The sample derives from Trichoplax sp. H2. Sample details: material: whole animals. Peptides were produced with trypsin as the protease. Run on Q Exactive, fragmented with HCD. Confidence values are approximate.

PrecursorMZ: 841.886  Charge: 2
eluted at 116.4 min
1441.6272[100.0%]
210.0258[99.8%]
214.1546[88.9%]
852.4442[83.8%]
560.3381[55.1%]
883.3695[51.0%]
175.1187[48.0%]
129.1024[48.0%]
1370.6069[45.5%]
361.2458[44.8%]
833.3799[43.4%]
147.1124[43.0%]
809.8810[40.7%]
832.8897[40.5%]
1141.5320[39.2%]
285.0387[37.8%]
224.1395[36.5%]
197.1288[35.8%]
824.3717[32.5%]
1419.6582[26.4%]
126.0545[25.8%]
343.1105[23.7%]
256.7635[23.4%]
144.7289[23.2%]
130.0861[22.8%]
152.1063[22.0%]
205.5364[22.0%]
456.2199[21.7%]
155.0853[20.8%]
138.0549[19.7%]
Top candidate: QLADNC(cam)EYEAQTLK
Reliability: almost certain, 99%
Alternatives: -
Mods: carbamidomethylation on C6
Elemental formula: C70H111N19O27S
Share of listed intensity explained: 55%
Bonds covered: 7 of 13
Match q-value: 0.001
From protein: DNA methyltransferase 1-associated protein 1 (TRIADDRAFT_59326, B3S4S3)
Precursor neutral mass: 1681.757 Da
Stretches of unproven order: Q1-L2, D4-N5, C6-E7, Y8-E9, A10-Q11, T12-L13
Peak identities: 129.1024 y_1-H2O, 130.0861 y_1-NH3, 147.1124 y_1, 214.1546 a_2, 224.1395 b_2-H2O, 361.2458 y_3, 560.3381 y_5, 832.8897 prec-H2O 2+, 833.3799 prec-NH3 2+, 852.4442 y_7, 1141.5320 y_9, 1370.6069 y_11, 1441.6272 y_12